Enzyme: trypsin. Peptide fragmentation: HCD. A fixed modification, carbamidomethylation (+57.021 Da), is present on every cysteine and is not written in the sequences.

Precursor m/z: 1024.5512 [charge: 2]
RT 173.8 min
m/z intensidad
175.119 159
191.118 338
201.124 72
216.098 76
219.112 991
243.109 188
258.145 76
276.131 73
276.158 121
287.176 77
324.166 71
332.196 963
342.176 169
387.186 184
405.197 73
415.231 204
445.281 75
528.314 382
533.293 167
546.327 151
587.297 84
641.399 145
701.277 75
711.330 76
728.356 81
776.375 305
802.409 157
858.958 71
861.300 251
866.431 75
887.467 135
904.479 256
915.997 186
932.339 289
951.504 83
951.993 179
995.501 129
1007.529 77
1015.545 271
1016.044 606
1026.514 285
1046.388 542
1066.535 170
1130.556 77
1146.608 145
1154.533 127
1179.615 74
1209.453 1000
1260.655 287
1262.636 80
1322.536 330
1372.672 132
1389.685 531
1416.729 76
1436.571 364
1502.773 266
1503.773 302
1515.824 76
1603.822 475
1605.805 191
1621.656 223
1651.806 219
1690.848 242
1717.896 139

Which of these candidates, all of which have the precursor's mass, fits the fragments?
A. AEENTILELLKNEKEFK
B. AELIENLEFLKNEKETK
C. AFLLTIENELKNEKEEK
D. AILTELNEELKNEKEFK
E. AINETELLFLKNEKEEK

The answer is C, AFLLTIENELKNEKEEK. Matched b and y ions stand at 1 for A, 1 for B, 18 for C, 2 for D and 7 for E.

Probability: 99%
Annotation:
m/z 276.158: y2
m/z 405.197: y3
m/z 533.293: y4
m/z 776.375: y6
m/z 904.479: y7
m/z 1146.608: y9
m/z 1260.655: y10
m/z 1389.685: y11
m/z 1502.773: y12
m/z 1603.822: y13
m/z 802.409: y13^2
m/z 858.958: y14^2
m/z 219.112: b2
m/z 332.196: b3
m/z 445.281: b4
m/z 546.327: b5
m/z 1515.824: b13
m/z 951.504: b16^2
m/z 258.145: y2-H2O
m/z 387.186: y3-H2O
m/z 1372.672: y11-NH3
m/z 528.314: b5-H2O
m/z 641.399: b6-H2O
m/z 191.118: a2
m/z 1015.545: parent-H2O^2
m/z 1016.044: parent-NH3^2
m/z 1503.773: y12 13C